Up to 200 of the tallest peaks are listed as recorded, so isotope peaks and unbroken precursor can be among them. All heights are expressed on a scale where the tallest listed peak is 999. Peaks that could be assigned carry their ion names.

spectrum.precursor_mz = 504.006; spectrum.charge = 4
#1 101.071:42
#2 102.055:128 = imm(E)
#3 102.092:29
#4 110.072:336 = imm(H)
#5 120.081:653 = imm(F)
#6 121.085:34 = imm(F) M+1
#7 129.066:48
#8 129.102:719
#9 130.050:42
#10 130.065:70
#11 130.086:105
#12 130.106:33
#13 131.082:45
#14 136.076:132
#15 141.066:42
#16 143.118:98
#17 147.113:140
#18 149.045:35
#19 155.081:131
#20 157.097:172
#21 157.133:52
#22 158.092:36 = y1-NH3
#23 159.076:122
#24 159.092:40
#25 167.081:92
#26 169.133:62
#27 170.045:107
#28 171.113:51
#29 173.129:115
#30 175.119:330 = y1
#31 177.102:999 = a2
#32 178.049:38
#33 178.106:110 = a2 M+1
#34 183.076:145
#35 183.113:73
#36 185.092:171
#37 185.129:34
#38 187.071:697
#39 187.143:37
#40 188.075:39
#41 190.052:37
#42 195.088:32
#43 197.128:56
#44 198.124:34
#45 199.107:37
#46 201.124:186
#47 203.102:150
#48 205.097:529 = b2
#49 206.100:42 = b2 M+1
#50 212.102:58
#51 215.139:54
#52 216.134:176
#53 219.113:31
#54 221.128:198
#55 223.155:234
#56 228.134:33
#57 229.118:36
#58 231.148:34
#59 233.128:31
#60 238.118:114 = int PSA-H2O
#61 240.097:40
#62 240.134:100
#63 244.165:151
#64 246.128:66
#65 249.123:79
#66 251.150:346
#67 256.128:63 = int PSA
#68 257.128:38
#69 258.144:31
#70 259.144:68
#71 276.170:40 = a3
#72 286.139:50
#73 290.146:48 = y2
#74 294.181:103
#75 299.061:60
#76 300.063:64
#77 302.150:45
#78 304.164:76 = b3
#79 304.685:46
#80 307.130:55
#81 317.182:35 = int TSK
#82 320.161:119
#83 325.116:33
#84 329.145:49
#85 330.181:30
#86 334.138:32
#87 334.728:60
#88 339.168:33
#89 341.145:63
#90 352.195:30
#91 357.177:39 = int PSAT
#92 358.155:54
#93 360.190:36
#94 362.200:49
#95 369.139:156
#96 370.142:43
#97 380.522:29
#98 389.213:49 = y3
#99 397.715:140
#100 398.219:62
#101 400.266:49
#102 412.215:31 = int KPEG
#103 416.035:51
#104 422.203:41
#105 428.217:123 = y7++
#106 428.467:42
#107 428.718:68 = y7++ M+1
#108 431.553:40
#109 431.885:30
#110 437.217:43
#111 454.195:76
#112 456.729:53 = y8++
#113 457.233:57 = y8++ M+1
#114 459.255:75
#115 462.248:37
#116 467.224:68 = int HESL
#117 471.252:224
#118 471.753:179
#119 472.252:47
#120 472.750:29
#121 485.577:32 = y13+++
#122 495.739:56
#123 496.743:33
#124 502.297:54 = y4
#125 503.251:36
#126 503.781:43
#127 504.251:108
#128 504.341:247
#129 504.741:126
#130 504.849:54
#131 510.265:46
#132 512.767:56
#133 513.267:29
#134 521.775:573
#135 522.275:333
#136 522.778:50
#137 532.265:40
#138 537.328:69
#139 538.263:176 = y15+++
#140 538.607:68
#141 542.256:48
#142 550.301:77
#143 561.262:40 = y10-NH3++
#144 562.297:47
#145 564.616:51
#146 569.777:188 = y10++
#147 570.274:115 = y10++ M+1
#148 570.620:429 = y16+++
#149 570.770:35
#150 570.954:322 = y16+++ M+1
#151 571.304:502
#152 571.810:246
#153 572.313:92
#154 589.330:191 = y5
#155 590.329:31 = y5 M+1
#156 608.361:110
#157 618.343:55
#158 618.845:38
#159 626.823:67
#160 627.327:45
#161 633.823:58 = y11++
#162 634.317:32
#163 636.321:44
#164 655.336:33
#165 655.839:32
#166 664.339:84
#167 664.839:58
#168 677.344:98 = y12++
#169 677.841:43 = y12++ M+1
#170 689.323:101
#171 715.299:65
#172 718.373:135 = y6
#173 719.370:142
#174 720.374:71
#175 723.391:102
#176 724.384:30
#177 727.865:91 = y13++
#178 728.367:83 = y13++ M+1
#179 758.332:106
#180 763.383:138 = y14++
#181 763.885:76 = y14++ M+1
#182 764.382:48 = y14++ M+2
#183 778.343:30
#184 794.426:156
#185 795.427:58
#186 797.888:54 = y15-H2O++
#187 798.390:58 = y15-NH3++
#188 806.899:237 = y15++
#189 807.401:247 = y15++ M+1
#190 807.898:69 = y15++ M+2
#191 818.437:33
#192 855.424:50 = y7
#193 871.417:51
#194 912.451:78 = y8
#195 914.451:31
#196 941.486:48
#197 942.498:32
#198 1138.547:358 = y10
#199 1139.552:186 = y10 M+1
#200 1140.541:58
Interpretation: GFVPSATSKPEGHESLVDR, 99%
Formula: C87H137N25O30 | Explained intensity: 37% | Backbone bonds with an ion: 16 of 18 | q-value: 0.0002 | Protein: Valine--tRNA ligase (Vars1, Q9Z1Q9) | Precursor neutral mass: 2011.995 Da | Order not fixed by the main ion series: G1-F2, P10-E11

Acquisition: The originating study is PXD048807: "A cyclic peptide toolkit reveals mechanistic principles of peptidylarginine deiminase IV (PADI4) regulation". The sample originates from Mus musculus. Conditions of this sample: strain: E14 mouse embryonic stem cells; material: cell lysate; genotype: stable expression of human PADI4; extract: cyclic peptide pull-down. The proteins had been digested by trypsin. Recorded with HCD fragmentation (instrument: Q Exactive).